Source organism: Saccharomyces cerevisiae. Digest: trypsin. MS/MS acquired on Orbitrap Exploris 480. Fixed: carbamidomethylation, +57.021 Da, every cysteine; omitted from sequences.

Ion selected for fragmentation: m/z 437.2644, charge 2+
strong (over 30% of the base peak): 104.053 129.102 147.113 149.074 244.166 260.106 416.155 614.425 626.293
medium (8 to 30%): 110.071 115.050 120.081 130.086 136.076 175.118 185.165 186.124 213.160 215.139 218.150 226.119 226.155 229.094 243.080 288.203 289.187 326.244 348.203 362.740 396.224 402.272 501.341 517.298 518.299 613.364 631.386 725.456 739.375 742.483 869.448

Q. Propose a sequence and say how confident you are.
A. MQLVLAAK, 0.99

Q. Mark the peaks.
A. {"immonium M": 104.053, "y6": 614.425, "y1-H2O": 129.102, "y1": 147.113, "b2": 260.106, "y4": 402.272, "y7-NH3": 725.456, "y3": 289.187, "y5": 501.341, "y7": 742.483, "y2": 218.150, "internal LV": 213.160, "y1-NH3": 130.086, "b2-NH3": 243.080, "internal LV-CO": 185.165, "internal LVL": 326.244}

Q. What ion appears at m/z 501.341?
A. The peak at m/z 501.341 comes from y5, that is, the last 5 residues (VLAAK), charge 1+.

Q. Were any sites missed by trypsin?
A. No missed sites.